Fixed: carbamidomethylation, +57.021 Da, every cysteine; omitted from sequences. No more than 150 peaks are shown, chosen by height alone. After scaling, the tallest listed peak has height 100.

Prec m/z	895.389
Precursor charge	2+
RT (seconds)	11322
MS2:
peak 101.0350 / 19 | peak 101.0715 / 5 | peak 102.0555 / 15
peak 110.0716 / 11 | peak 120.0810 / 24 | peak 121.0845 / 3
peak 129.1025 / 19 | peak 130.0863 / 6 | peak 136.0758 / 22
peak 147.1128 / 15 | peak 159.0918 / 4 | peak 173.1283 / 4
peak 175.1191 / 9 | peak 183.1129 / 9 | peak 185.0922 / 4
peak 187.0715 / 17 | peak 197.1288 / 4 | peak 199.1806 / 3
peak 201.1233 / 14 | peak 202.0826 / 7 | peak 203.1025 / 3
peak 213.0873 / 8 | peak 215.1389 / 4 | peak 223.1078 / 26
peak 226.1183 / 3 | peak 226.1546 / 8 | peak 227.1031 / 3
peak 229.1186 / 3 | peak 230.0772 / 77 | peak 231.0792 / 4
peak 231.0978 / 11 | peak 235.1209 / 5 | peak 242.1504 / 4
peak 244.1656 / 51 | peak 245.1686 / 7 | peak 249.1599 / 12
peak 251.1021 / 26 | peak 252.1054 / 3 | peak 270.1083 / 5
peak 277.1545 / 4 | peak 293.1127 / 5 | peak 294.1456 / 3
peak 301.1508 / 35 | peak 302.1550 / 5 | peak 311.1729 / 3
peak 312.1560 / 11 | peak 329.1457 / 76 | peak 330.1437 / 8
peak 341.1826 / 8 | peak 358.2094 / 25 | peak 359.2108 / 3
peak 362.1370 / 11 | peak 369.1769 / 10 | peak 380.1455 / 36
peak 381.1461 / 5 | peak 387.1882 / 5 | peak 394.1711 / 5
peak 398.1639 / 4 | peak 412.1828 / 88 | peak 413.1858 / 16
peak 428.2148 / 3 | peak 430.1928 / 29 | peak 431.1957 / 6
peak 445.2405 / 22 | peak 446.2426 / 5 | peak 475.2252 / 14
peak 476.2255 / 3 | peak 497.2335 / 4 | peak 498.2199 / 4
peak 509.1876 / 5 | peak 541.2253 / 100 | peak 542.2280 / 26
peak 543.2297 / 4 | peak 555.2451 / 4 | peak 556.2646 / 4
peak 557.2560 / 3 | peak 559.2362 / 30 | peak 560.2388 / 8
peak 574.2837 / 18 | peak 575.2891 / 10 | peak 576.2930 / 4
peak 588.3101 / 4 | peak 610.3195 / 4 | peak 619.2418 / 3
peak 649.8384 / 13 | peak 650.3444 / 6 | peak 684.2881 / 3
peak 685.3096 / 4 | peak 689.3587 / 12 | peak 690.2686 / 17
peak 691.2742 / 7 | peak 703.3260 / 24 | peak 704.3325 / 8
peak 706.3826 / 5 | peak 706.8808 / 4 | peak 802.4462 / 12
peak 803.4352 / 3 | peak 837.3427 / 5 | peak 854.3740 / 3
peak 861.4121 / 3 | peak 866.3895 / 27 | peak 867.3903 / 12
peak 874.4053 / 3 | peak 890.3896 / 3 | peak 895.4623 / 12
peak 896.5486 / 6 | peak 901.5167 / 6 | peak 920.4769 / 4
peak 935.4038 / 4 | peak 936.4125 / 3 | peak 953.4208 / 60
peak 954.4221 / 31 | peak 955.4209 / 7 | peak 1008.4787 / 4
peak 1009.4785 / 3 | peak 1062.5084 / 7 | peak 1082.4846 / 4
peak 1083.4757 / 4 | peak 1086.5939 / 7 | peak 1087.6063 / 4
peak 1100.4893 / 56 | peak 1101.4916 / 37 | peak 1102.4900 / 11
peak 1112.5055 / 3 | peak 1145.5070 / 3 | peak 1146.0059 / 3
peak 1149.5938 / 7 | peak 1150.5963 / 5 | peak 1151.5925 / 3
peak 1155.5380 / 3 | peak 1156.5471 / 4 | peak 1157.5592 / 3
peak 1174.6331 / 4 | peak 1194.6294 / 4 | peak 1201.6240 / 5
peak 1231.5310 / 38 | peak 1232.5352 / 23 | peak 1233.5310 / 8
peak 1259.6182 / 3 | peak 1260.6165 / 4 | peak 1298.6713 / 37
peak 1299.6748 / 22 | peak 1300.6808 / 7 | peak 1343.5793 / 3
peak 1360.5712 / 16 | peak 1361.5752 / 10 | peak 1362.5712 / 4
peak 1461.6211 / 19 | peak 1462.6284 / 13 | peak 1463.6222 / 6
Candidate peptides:
1. [+43.0058]-GEVTEMFSYEESNPK (very high)
Monoisotopic mass: 1788.7512 Da
Explained intensity: 75%
Bonds covered: 14 of 14
Protein match: Signal peptide peptidase (HM13, Q8TCT9)
Residues: 338-352
Neutral mass: 1788.763 Da
Matched peaks: 541.23 = b5-H2O | 412.18 = b4-H2O | 230.08 = b2 | 329.15 = b3 | 953.42 = y8 | 1100.49 = y9 | 244.17 = y2 | 1231.53 = y10 | 1101.49 = y9+i | 380.15 = int. SYE | 301.15 = a3 | 954.42 = y8+i | 559.24 = b5 | 430.19 = b4 | 866.39 = y7 | 251.10 = int. SY | 223.11 = int. SY-CO | 542.23 = b5-H2O+i | 358.21 = y3 | 703.33 = y6 | 120.08 = Imm-F | 1232.54 = y10+i | 136.08 = Imm-Y | 445.24 = y4 | 101.04 = b1 | 129.10 = y1-H2O | 1461.62 = y12 | 574.28 = y5 | 1360.57 = y11 | 413.19 = b4-H2O+i | 147.11 = y1 | 102.06 = Imm-E | 201.12 = int. VT | 1462.63 = y12+i | 867.39 = y7+i | 231.10 = int. TE | 1102.49 = y9+2i | 362.14 = int. TEM | 1361.58 = y11+i | 575.29 = y5+i | 183.11 = int. VT-H2O | 226.15 = y2-H2O | 560.24 = b5+i | 1233.53 = y10+2i | 341.18 = y3-NH3 | 213.09 = int. TE-H2O | 704.33 = y6+i | 955.42 = y8+2i | 202.08 = a2 | 245.17 = y2+i | 130.09 = y1-NH3 | 1463.62 = y12+2i | 431.20 = b4+i | 293.11 = int. YE | 446.24 = y4+i | 381.15 = int. SYE+i | 302.16 = a3+i | 837.34 = b7 | 509.19 = int. SYEE | 1082.48 = y9-H2O | 935.40 = y8-H2O | 1362.57 = y11+2i | 231.08 = b2+i | 173.13 = int. VT-CO | 685.31 = y6-H2O | 543.23 = b5-H2O+2i | 576.29 = y5+2i | 428.21 = y4-NH3 | 252.11 = int. SY+i | 229.12 = int. EV | 359.21 = y3+i | 936.41 = y8-H2O+i | 203.10 = int. TE-CO | 557.26 = y5-NH3 | 121.08 = Imm-F+i

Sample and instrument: The sample was prepared from Homo sapiens. For digestion, trypsin was used. Fragmentation: HCD.